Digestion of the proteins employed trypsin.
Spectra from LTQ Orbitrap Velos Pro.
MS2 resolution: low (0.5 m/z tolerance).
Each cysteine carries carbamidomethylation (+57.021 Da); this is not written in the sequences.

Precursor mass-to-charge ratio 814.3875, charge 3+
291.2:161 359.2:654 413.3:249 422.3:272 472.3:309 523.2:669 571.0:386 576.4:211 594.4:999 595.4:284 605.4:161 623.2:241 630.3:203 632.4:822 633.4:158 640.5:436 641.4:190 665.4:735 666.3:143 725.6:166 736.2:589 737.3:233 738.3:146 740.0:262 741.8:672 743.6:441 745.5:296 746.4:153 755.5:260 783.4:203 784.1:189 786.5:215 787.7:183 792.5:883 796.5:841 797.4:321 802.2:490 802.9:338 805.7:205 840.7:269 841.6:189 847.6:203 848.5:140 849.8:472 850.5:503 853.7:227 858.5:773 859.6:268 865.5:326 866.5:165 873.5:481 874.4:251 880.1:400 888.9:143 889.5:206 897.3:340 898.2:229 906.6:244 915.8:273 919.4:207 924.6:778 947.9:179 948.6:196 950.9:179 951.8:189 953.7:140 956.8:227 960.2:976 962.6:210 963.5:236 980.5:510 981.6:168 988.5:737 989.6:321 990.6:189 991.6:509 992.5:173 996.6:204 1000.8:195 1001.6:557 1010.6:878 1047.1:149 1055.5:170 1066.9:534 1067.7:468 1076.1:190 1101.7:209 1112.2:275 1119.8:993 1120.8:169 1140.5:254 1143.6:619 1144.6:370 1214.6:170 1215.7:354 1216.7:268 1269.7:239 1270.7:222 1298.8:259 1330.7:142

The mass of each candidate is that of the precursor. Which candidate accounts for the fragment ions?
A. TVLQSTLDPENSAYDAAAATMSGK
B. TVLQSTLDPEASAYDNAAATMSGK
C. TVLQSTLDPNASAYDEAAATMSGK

The answer is C. Number of matched b and y ions: 15 for A, 16 for B and 21 for C.

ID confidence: 0.99
Fragment ions: 594.4 is y6; 1119.8 is b22(2+); 960.2 is b19(2+); 792.5 is y16(2+); 1010.6 is b20(2+); 924.6 is b18(2+); 858.5 is b8; 665.4 is y7; 523.2 is y5; 1143.6 is y11; 1001.6 is b20-H2O(2+); 980.5 is y10; 849.8 is y17(2+); 880.1 is b17-H2O(2+); 1144.6 is y11 isotope; 865.5 is y9; 595.4 is y6 isotope; 422.3 is y4; 859.6 is b8 isotope; 1298.8 is b13; 1140.5 is b11; 906.6 is y18(2+); 853.7 is b16(2+); 630.3 is b6; 1076.1 is b21(2+); 1214.6 is y12; 981.6 is y10 isotope; 866.5 is y9 isotope; 291.2 is y3; 605.4 is b12-H2O(2+); 666.3 is y7 isotope; 888.9 is b17(2+)